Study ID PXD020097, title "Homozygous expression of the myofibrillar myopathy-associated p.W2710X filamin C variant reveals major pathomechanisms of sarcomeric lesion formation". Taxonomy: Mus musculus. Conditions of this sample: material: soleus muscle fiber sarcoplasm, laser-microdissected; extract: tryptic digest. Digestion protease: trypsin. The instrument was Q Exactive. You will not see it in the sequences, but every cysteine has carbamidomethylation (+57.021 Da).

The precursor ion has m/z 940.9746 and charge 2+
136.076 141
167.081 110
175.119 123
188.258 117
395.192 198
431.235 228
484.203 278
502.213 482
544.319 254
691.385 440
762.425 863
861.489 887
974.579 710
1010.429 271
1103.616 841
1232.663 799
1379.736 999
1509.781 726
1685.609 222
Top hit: DEKEFEELVAFIQQR [0.99]
Modified residues: none
Molecular formula: C84H129N21O28
Precursor error: +1.6 ppm
Explained intensity: 79%
Backbone bonds with an ion: 10 of 14
Species: Mus musculus
Precursor neutral mass: 1879.935 Da
Peak assignments: y1 175.119 | y3 431.235 | b4-H2O 484.203 | b4 502.213 | y4 544.319 | y5 691.385 | y6 762.425 | y7 861.489 | y8 974.579 | y9 1103.616 | y10 1232.663 | y11 1379.736